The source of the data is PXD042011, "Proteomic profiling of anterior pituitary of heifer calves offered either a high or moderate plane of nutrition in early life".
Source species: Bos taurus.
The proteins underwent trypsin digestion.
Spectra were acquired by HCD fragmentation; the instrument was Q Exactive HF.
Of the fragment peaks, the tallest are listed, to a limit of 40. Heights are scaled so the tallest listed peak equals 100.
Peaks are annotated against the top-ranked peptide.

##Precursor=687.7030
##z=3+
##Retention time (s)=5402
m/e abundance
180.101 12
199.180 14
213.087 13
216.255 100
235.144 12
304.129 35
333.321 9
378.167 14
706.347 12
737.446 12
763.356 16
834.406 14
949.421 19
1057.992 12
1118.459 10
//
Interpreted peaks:
706.35  y6
737.45  b7
763.36  y7
834.41  y8
949.42  y9
Candidate sequences:
* IAQPTLLLYVDAGPETMTK [strong]
Calculated mass: 2060.0864 Da; Bonds covered: 5 of 18; Measured neutral mass: 2060.087 Da